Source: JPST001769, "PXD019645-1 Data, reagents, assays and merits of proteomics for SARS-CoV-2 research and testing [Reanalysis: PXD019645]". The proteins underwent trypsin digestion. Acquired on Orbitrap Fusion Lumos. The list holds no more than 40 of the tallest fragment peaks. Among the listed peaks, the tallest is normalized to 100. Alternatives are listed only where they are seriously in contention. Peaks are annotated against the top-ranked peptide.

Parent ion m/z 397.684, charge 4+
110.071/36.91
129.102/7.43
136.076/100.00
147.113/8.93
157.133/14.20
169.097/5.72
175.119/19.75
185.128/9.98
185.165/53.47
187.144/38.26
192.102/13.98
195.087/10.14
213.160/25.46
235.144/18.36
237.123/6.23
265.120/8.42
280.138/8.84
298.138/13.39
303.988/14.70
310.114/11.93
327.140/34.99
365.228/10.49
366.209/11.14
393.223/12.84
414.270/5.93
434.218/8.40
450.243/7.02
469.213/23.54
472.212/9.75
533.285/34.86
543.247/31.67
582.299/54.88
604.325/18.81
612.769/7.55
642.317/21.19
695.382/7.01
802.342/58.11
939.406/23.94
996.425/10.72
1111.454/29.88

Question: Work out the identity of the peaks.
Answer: y1 +R at 175.119 | y3 +C(+57.02)H at 472.212 | y4 +A at 543.247 | y5 +V at 642.317 | y6 +C(+57.02) at 802.342 | y7 +H at 939.406 | y8 +G at 996.425 | y9 +D at 1111.454 | y10^2 +L at 612.769 | a2 at 235.144 | int GH at 195.087 | int YT-CO at 237.123 | int YT at 265.120 | int DGH at 310.114 | imm(H) at 110.071 | imm(Y) at 136.076

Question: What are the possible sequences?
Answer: VYTLDGHC(+57.02)VAC(+57.02)HR (99%)

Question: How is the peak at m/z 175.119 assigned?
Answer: That peak, m/z 175.119, is y1: the last residue (R), charge 1+.

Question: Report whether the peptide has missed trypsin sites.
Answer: It has none.